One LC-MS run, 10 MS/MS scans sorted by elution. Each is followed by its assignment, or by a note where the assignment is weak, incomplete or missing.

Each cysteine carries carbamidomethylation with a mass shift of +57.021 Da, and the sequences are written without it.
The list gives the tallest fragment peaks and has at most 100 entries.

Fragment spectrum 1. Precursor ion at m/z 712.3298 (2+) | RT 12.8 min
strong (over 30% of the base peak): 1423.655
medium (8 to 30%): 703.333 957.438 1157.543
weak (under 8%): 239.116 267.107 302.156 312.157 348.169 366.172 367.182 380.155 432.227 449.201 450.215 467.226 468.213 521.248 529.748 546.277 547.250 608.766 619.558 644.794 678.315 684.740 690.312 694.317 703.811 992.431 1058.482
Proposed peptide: HEVTPNQADEQR [99%]
PTMs: none
Chemical formula: C57H90N20O23
Error: -2.6 ppm
Bonds covered: 6 of 11
Fragment matches: {"a(2)": 239.116, "b(2)": 267.107, "b(3)-18": 348.169, "b(3)": 366.172, "y(3)": 432.227, "b(4)": 467.226, "y(9)^2+": 529.748, "b(5)-18": 546.277, "y(4)": 547.250, "b(6)": 678.315, "prec-18^2+": 703.333, "prec-17^2+": 703.811, "y(8)": 957.438, "b(9)": 992.431, "y(9)": 1058.482, "y(10)": 1157.543, "prec": 1423.655}

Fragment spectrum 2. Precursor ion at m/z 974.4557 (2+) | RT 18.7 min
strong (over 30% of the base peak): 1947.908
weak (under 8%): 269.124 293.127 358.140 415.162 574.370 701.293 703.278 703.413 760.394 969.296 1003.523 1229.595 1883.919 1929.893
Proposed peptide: EVM[+15.9949]GATNPENADEGTIRK [60%]
Fragment matches: {"b(3)-18": 358.140, "b(4)-18": 415.162, "y(5)": 574.370, "b(7)-18": 701.293, "y(6)": 703.413, "y(9)": 1003.523, "y(11)": 1229.595, "prec": 1947.908}

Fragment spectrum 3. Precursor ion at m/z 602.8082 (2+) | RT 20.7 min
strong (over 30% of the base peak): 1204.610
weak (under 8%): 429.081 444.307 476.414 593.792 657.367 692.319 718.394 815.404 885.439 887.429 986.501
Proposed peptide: AMVADSADLRR [60%]
Fragment matches: {"y(3)": 444.307, "prec-18^2+": 593.792, "y(7)-17": 815.404, "y(8)-18": 885.439, "prec": 1204.610}

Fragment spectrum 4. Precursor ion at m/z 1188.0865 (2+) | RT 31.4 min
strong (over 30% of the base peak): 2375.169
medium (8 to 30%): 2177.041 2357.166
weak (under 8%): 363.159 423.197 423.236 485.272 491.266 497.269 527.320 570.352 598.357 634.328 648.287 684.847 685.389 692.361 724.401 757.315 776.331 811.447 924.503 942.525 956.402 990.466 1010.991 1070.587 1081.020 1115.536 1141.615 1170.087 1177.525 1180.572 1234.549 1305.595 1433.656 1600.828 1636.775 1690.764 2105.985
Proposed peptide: VVASGALSGSLGAAGSTNVQDEEQK [90%]
PTMs: none
Chemical formula: C97H163N29O40
Error: -1.2 ppm
Bonds covered: 11 of 24
Fragment matches: {"b(6)": 485.272, "b(7)": 598.357, "y(5)": 648.287, "b(8)": 685.389, "b(9)-18": 724.401, "y(6)": 776.331, "b(10)-18": 811.447, "b(11)-18": 924.503, "b(11)": 942.525, "b(13)": 1070.587, "b(14)": 1141.615, "y(10)": 1177.525, "y(11)": 1234.549, "y(12)": 1305.595, "y(14)": 1433.656, "y(17)": 1690.764, "y(22)": 2105.985, "y(23)": 2177.041, "prec": 2375.169}

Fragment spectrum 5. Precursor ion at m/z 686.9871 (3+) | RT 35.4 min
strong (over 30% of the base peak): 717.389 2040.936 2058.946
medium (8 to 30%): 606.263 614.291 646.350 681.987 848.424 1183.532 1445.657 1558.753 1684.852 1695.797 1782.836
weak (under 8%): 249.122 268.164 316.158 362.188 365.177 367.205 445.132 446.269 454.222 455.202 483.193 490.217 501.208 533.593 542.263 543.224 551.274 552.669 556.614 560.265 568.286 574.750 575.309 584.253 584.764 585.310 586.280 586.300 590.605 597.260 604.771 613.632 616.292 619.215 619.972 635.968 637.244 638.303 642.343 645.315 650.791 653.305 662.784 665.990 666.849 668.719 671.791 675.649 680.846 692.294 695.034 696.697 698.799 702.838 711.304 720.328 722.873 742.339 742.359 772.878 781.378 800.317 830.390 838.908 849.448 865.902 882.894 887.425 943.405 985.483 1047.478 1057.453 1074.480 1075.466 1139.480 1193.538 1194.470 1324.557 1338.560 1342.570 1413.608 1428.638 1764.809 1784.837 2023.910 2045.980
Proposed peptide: EFSHLGASMNHMAAELSAR [99%]
PTMs: none
Chemical formula: C86H135N27O28S2
Error: -0.8 ppm
Bonds covered: 11 of 18
Fragment matches: {"a(2)": 249.122, "y(3)-17": 316.158, "y(4)": 446.269, "b(4)-18": 483.193, "b(4)": 501.208, "y(5)": 575.309, "a(5)": 586.300, "b(11)-18^2+": 597.260, "b(11)^2+": 606.263, "b(5)": 614.291, "y(6)": 646.350, "y(12)-17^2+": 650.791, "b(6)-18": 653.305, "b(12)-18^2+": 662.784, "b(12)^2+": 671.791, "b(13)-17^2+": 698.799, "y(7)": 717.389, "b(7)": 742.359, "y(8)": 848.424, "y(9)": 985.483, "b(10)-17": 1057.453, "b(10)": 1074.480, "b(11)-18": 1193.538, "b(12)-18": 1324.557, "b(12)": 1342.570, "b(13)": 1413.608, "y(14)-17": 1428.638, "y(14)": 1445.657, "y(15)": 1558.753, "y(16)": 1695.797, "y(17)-18": 1764.809, "y(17)": 1782.836, "prec": 2058.946}

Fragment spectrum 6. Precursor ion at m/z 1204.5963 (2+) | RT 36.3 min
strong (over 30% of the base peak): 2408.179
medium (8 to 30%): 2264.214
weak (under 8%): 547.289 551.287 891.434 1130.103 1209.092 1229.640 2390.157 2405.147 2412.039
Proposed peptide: YGVQVNSLGLTEQQPENNVYR [60%]
Fragment matches: {"b(5)": 547.289, "y(4)": 551.287, "y(7)": 891.434, "prec": 2408.179}

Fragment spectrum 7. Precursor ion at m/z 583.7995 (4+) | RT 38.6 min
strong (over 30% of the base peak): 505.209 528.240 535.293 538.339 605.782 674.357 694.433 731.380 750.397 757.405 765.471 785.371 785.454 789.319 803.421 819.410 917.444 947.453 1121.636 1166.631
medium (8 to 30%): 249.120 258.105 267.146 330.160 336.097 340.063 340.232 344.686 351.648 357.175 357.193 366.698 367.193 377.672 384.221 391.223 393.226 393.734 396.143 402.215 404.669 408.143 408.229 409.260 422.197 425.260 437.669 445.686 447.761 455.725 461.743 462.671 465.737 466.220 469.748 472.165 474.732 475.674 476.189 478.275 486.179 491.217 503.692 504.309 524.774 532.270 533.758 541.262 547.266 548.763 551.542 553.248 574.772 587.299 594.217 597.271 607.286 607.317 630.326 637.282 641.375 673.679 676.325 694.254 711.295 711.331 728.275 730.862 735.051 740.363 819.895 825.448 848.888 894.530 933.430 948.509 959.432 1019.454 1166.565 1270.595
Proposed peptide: RPHIGGNAYDELDEAGVLLHR [99%]
PTMs: none
Chemical formula: C101H158N32O32
Error: -1.3 ppm
Bonds covered: 11 of 20
Fragment matches: {"internal EAGV": 357.175, "b(7)^2+": 366.698, "b(3)": 391.223, "b(8)^2+": 402.215, "y(3)-17": 408.229, "y(3)": 425.260, "y(8)^2+": 447.761, "b(4)": 504.309, "y(4)": 538.339, "b(10)^2+": 541.262, "b(11)-17^2+": 597.271, "b(11)^2+": 605.782, "y(6)": 694.433, "b(13)-17^2+": 711.331, "y(7)": 765.471, "b(8)": 803.421}

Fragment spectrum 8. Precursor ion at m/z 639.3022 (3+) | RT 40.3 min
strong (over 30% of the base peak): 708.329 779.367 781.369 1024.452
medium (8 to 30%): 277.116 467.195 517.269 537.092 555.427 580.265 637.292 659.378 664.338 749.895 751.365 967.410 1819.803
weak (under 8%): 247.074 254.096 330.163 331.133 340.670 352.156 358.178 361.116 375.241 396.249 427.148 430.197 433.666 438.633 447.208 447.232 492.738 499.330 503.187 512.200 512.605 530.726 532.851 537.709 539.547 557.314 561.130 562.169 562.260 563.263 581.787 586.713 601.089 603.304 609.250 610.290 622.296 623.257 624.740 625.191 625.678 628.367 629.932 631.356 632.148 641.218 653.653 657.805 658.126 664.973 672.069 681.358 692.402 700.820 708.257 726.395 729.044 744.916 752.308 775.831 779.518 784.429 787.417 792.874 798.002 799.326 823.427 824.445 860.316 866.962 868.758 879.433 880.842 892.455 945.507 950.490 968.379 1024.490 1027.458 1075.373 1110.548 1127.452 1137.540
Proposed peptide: DHVDLGAALGGMDFEAAAR [99%]
PTMs: none
Chemical formula: C81H126N24O28S
Error: -2.4 ppm
Bonds covered: 10 of 18
Fragment matches: {"b(3)": 352.156, "internal GGMD": 361.116, "b(4)": 467.195, "y(5)": 517.269, "b(5)-18": 562.260, "b(5)": 580.265, "b(6)": 637.292, "y(6)": 664.338, "b(7)": 708.329, "b(8)": 779.367, "b(9)": 892.455, "y(10)": 1024.452, "b(12)": 1137.540}

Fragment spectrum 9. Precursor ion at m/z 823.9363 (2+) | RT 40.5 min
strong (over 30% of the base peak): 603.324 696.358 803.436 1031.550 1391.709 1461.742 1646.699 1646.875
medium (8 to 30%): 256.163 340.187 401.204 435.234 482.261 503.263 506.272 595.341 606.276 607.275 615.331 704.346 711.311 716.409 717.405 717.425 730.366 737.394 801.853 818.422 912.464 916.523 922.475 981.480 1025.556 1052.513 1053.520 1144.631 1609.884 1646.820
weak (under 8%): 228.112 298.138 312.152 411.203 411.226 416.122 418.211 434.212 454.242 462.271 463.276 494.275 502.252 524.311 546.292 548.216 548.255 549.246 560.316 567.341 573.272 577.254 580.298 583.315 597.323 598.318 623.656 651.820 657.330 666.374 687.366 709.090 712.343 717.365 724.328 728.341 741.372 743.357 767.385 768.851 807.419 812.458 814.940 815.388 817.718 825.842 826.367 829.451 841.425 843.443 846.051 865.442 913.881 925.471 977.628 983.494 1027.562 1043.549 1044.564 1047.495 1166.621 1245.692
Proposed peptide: LAAPEIAYIVGDSEAK [90%]
PTMs: none
Chemical formula: C74H119N17O25
Error: +1.1 ppm
Bonds covered: 8 of 15
Fragment matches: {"b(3)": 256.163, "internal APE": 298.138, "internal PEI": 340.187, "y(8)-17^2+": 401.204, "b(5)": 482.261, "y(5)": 549.246, "y(11)^2+": 583.315, "b(6)": 595.341, "y(6)": 606.276, "b(7)": 666.374, "internal PEIAYI": 687.366, "y(13)^2+": 696.358, "y(15)^2+": 767.385, "prec-18^2+": 814.940, "y(8)": 818.422, "b(8)": 829.451, "y(9)": 981.480, "y(10)": 1052.513, "y(10) isotope": 1053.520, "y(13)": 1391.709}
Likely interfering peptide: LASETLDLSLPAPYR, 2+, precursor 823.44. Ions: y(3) 435.234, b(5) 502.252, y(4) 506.272, y(5) 603.324, b(6) 615.331, y(6) 716.409, y(7) 803.436, b(8) 843.443, y(8) 916.523, y(9) 1031.550, b(10) 1043.549, y(10) 1144.631, y(13) 1461.742

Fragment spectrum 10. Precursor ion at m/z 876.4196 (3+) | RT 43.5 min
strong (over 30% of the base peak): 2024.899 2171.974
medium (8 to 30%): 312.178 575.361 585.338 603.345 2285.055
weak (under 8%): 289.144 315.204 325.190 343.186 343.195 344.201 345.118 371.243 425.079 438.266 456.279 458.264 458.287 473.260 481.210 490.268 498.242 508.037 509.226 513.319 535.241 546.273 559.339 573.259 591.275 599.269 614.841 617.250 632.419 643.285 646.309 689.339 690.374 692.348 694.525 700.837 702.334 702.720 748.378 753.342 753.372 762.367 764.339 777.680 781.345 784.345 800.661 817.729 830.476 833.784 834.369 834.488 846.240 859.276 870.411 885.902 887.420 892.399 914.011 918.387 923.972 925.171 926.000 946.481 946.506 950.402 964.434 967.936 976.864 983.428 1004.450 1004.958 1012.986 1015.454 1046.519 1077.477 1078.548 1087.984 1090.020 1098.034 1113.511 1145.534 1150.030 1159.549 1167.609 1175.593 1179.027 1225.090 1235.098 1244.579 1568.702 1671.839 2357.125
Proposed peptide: GTLALFPSCLWHGTQPFTDADHR [90%]
PTMs: only the fixed ones
Chemical formula: C118H171N33O34S
Error: -0.7 ppm
Bonds covered: 9 of 22
Fragment matches: {"y(2)": 312.178, "a(4)": 315.204, "b(4)-18": 325.190, "b(4)": 343.195, "b(5)-18": 438.266, "b(5)": 456.279, "y(4)-17": 481.210, "y(4)": 498.242, "y(9)-17^2+": 535.241, "b(6)-18": 585.338, "b(6)": 603.345, "b(12)^2+": 692.348, "b(14)-18^2+": 762.367, "internal PSCLWH": 781.345, "y(13)^2+": 784.345, "prec-18^3+": 870.411, "y(16)^2+": 964.434, "y(17)-17^2+": 1004.450, "y(17)-17^2+ isotope": 1004.958, "y(18)-18^2+": 1077.477, "b(21)-17^2+": 1150.030, "y(21)^2+": 1235.098, "y(11)": 1244.579, "y(17)": 2024.899, "y(18)": 2171.974, "y(19)": 2285.055}

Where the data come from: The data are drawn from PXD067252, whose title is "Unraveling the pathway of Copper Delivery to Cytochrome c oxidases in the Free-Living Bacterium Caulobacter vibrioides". The sample derives from Caulobacter vibrioides NA1000. Sample conditions: strain: NA1000; material: whole cells. Proteolysis was carried out with trypsin. Analysis was carried out on timsTOF Pro.